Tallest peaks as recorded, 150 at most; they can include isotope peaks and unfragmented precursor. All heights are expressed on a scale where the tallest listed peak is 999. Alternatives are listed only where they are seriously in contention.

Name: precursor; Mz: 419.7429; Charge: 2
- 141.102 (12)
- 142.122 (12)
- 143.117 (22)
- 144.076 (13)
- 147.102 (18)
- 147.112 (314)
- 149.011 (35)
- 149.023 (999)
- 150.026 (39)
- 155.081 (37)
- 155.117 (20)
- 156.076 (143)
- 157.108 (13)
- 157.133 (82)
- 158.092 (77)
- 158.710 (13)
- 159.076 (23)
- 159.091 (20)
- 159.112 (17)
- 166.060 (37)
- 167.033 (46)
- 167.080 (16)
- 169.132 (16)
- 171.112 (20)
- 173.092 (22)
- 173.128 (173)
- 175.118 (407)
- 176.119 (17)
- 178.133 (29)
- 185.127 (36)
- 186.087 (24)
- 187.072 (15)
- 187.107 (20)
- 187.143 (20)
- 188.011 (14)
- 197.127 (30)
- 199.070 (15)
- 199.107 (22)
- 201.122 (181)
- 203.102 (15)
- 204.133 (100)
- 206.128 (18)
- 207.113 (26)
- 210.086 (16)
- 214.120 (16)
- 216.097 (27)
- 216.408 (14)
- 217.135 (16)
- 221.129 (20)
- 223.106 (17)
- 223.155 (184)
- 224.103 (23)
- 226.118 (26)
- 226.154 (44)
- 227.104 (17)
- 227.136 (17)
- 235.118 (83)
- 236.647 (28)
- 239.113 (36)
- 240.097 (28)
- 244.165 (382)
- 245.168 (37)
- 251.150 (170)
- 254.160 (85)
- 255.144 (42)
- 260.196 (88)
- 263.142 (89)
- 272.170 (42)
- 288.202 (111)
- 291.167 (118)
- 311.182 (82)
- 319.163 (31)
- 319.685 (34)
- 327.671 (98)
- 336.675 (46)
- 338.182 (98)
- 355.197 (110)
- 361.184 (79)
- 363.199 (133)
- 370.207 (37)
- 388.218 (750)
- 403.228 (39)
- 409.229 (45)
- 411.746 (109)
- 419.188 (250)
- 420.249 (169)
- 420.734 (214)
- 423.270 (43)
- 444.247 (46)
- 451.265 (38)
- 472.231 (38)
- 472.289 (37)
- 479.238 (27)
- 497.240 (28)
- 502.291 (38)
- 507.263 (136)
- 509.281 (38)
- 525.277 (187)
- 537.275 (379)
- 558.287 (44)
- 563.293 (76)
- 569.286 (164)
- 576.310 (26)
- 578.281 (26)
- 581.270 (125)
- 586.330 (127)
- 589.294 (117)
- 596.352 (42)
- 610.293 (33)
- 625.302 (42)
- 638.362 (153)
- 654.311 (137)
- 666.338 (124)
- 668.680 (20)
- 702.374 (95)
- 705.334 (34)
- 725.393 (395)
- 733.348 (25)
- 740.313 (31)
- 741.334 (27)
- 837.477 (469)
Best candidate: LSIHPSGK
Certainty: confident, 99%
Mods: none; Calculated mass: 837.4709 Da; Share of listed intensity explained: 28%; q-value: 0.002; From protein: p21-activated protein kinase-interacting protein 1 (PAK1IP1, Q9NWT1); Position in protein: 129-136; Specificity: one end was not made by the enzyme
Fragment ions:
m/z 147.112: y1
m/z 173.128: a2
m/z 187.107: y2-17
m/z 201.122: b2
m/z 204.133: y2
m/z 263.142: y5^2
m/z 291.167: y3
m/z 319.685: y6^2
m/z 338.182: internal-SIH
m/z 363.199: y7^2
m/z 370.207: y4-18
m/z 388.218: y4
m/z 423.270: a4
m/z 451.265: b4
m/z 507.263: y5-18
m/z 525.277: y5
m/z 638.362: y6
m/z 725.393: y7

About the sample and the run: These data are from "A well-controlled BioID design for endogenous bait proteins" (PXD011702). The sample was prepared from Homo sapiens. The sample: strain: HCT116; material: cells; treatment: doxorubicin and biotin; dose: doxorubicin 1 µM; biotin 50 µM; time: 24 h; medium: McCoy's 5A with dialyzed FBS; extract: streptavidin enrichment of biotinylated proteins. The digestion used trypsin. Instrument for these spectra: Q Exactive. Fragments with a clear isotope pattern were recalculated as singly charged ions.